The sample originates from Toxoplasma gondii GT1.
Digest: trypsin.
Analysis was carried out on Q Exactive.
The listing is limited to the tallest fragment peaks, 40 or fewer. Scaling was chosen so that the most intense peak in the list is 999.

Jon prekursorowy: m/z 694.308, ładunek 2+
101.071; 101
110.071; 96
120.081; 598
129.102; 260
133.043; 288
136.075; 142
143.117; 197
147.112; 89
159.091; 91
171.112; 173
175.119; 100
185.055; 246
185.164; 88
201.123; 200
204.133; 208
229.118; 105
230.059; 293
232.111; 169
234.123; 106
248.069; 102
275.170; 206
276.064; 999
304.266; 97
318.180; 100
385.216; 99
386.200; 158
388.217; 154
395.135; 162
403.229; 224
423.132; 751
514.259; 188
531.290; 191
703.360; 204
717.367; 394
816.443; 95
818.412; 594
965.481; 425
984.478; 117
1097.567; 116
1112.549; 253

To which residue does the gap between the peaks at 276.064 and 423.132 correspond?
Spacing 147.068 -> phenylalanine (F), residue mass 147.068.

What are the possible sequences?
C[+57.0215]DFFTWQQAGK [0.99]

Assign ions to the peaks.
101.071 (Q immonium), 120.081 (F immonium), 129.102 (y1-H2O), 133.043 (a1), 147.112 (y1), 159.091 (W immonium), 204.133 (y2), 248.069 (a2), 275.170 (y3), 276.064 (b2), 385.216 (y4-H2O), 386.200 (y4-NH3), 395.135 (a3), 403.229 (y4), 423.132 (b3), 514.259 (y5-NH3), 531.290 (y5), 717.367 (y6), 818.412 (y7), 965.481 (y8), 1112.549 (y9)

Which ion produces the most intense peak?
Peak at m/z 276.064, assigned b2: the first 2 residues (CD), charge 1+.

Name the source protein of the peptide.
Microneme protein MIC17C (TGGT1_200230, S7V4X6), residues 240 to 250; the same sequence is also encoded elsewhere (other genes: 2).

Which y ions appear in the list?
y1, y2, y3, y4, y5, y6, y7, y8 and y9.

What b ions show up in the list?
b2 and b3.